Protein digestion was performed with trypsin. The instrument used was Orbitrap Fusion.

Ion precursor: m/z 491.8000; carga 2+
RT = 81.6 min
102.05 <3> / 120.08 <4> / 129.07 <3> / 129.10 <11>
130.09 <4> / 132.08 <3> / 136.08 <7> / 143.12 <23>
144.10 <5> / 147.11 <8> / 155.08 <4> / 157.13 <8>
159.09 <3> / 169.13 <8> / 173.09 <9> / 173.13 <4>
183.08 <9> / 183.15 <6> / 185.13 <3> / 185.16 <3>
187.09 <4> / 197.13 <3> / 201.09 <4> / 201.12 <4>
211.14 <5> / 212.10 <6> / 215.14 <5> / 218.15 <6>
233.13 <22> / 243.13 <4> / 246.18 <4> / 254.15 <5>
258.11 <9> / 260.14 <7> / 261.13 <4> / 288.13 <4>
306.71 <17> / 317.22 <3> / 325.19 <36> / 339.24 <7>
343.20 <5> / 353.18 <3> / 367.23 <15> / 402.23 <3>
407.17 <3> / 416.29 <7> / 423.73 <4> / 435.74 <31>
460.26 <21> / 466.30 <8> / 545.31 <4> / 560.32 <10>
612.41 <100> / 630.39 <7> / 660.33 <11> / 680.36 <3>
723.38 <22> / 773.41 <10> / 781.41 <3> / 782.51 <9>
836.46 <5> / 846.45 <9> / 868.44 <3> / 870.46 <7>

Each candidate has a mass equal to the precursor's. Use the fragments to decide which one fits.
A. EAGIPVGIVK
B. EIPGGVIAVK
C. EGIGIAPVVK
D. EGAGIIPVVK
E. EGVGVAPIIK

(A)
The b and y ions that match come to 8 for A, 4 for B, 2 for C, 3 for D and 1 for E.

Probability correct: 99%
Ions assigned:
612.41: y6
306.71: y6++
367.23: GIPV internal
129.10: y1-H2O
782.51: y8
183.08: b2-H2O
173.09: a2
258.11: b3
147.11: y1
466.30: PVGIV internal
416.29: y4
254.15: PVG internal
130.09: y1-NH3
201.09: b2
246.18: y2
102.05: a1
353.18: b4-H2O
Probably co-isolated: M[+15.9949]LYGWVAK [z=2] - y2 218.15, b2 261.13, y3 317.22, y5 560.32, y6 723.38, y7 836.46